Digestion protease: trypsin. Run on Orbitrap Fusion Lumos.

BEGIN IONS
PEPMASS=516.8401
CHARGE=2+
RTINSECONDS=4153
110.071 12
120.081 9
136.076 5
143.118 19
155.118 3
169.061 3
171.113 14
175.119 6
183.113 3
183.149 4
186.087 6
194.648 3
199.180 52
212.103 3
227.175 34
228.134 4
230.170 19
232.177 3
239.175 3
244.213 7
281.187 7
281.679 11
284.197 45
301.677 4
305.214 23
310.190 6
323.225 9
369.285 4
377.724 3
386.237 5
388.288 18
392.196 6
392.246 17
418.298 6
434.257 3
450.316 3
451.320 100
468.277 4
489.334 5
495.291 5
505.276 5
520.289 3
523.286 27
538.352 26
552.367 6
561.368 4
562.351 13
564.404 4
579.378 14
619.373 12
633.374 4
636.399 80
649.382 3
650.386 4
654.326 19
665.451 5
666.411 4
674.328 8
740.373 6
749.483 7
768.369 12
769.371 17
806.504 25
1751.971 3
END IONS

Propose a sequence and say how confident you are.
LLGLGQK[TMTpro] (0.98)

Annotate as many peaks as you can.
y1 (451.320), y3 (636.399), a2 (199.180), b3 (284.197), b2 (227.175), y5 (806.504), cleaved tag (305.214), internal-LG-CO (143.118), y2 (579.378), internal-LG (171.113), y2-NH3 (562.351), y3-NH3 (619.373), y4 (749.483), internal-GQ (186.087), internal-GLG (228.134), y2-H2O (561.368)

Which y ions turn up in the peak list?
y1, y2, y3, y4 and y5.